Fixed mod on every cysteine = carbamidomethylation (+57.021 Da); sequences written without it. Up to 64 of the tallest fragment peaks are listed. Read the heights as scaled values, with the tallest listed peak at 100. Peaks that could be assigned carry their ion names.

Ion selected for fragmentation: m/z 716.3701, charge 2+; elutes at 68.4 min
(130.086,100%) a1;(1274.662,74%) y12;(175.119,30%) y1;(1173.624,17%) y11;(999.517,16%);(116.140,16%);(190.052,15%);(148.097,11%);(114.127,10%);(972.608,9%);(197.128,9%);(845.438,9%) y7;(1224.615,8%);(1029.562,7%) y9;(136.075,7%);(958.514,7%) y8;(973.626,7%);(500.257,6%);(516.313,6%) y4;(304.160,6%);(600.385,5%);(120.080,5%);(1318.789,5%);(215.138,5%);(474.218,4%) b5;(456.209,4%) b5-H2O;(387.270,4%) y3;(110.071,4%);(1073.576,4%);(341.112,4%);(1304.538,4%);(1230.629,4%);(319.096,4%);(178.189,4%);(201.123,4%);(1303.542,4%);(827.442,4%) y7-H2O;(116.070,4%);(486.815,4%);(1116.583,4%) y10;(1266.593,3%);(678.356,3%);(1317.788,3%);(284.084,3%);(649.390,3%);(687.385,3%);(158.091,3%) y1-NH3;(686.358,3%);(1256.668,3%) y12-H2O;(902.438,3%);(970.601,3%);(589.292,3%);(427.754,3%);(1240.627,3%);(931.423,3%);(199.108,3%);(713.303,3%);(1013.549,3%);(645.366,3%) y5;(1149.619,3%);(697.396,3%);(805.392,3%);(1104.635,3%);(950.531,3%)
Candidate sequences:
#1 (+28.03)-ETGSAIEAEELVR: good
PTMs: dimethylation on the N-terminus
Elemental formula: C60H102N16O24
Error: +0.3 ppm
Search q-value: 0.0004
Protein: Chondroitin sulfate proteoglycan 5 (Cspg5, Q71M36)
Precursor neutral mass: 1430.726 Da
Order not shown by the fragments: E7-A8, L11-V12

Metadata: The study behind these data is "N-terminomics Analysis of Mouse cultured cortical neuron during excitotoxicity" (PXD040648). Sample: Mus musculus. The study asks which neuronal proteins are proteolytically processed during glutamate-induced excitotoxicity, using N-terminomics (TAILS) on cultured mouse cortical neurons. Untreated neurons and neurons treated with 100 µM glutamate, with or without 20 µM calpeptin, for 30 or 240 min were differentially dimethyl-labelled and combined 1:1, in three biological replicates. These runs appear to be fractions of a calpeptin plus glutamate, 240 min, replicate 3 mix. Digestion was done with trypsin. Acquired on LTQ Orbitrap with HCD.